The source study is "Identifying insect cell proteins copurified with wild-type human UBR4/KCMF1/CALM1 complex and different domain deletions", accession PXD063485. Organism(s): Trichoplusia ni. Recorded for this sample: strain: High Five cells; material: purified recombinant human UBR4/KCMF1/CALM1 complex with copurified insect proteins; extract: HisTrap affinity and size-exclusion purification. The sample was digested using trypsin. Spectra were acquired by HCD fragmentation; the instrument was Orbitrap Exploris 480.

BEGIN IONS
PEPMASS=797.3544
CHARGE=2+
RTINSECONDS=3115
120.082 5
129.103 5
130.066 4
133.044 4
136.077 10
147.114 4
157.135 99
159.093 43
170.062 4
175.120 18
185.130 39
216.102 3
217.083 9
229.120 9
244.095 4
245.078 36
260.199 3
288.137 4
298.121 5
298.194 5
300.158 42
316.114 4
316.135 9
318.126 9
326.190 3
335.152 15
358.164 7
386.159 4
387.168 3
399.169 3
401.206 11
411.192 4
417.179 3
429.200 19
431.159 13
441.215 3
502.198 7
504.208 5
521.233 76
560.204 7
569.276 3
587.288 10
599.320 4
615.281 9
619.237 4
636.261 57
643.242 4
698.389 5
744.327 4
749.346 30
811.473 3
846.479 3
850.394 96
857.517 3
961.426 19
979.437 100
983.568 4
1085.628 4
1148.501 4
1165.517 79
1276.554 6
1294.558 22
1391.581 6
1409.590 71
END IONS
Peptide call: AIDEWETIDWC[Carbamidomethyl]R (99%)
Mods: carbamidomethylation on C11
Elemental formula: C70H100N18O23S
Calculated mass: 1592.6929 Da
Precursor mass error: +0.8 ppm
Intensity explained: 89%
Backbone bonds with an ion: 10 of 11
Source protein: E3 ubiquitin-protein ligase (LOC113498820, A0A7E5W2M6)
Protein positions: 46-57
Annotated peaks: 175.120 = y1, 335.152 = y2, 521.233 = y3, 636.261 = y4, 749.346 = y5, 850.394 = y6, 979.437 = y7, 1165.517 = y8, 1294.558 = y9, 1409.590 = y10, 185.130 = b2, 300.158 = b3, 429.200 = b4, 615.281 = b5, 744.327 = b6, 318.126 = y2-NH3, 504.208 = y3-NH3, 619.237 = y4-NH3, 961.426 = y7-H2O, 1148.501 = y8-NH3, 1276.554 = y9-H2O, 1391.581 = y10-H2O, 411.192 = b4-H2O, 157.135 = a2, 401.206 = a4, 587.288 = a5, 217.083 = int. DE-CO, 229.120 = int. ID, 245.078 = int. DE, 358.164 = int. IDE, 399.169 = int. WET-H2O, 417.179 = int. WET, 431.159 = int. DEW, 560.204 = int. DEWE, 133.044 = imm C(cam), 159.093 = imm W